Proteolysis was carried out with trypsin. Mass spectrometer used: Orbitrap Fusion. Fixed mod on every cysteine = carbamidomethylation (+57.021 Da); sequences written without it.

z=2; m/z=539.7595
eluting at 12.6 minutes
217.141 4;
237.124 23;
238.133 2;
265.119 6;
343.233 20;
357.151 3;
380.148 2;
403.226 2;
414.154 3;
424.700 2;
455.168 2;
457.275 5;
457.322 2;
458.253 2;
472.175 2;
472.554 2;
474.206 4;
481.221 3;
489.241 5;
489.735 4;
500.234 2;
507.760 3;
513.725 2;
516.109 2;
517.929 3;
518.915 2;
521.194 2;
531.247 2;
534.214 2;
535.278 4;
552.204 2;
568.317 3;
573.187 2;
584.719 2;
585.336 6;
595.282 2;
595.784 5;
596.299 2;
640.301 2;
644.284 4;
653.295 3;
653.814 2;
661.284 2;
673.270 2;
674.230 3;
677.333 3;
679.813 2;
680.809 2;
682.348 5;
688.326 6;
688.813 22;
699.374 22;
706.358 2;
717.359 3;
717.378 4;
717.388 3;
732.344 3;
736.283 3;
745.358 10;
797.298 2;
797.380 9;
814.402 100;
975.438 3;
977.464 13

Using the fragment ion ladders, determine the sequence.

Neutral mass 1077.504 Da (precursor m/z 539.7595, 2+).

Starting from water plus a proton (19.018), the y series reads from the C-terminus:
y ion 343.233: +324.215 = an unresolved gap
y ion 457.275: +114.042 = N
y ion 585.336: +128.061 = Q
y ion 699.374: +114.038 = N
y ion 814.402: +115.028 = D
y ion 977.464: +163.062 = Y
MH+ - last y ion: 101.05 = T

b ladder from the N-terminus, baseline proton = 1.007:
b2 265.119: +264.112 = a gap, perhaps T + Y
b3 380.148: +115.029 = D
b ion 736.283: +356.135 = an unresolved gap
(MH+ - H2O) less the final b ion: 324.22 = an unresolved gap

The steps fix TYDNQN(324.215 Da), where a mass stands for residues that they leave open.

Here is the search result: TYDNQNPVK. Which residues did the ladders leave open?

PVK accounts for the 324.215 gap (calc. 324.216).
The whole peptide comes to 1077.509 Da, against 1077.504 measured.

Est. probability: 99%
Fragment matches: a2 = 237.12, b2 = 265.12, y3 = 343.23, internal NQN = 357.15, b3 = 380.15, y4 = 457.28, internal DNQN = 472.18, y8 2+ = 489.24, internal YDNQ = 521.19, precursor-NH3 2+ = 531.25, y5-NH3 = 568.32, y5 = 585.34, y6-NH3 = 682.35, y6 = 699.37, b6 = 736.28, y7-NH3 = 797.38, y7 = 814.40, y8 = 977.46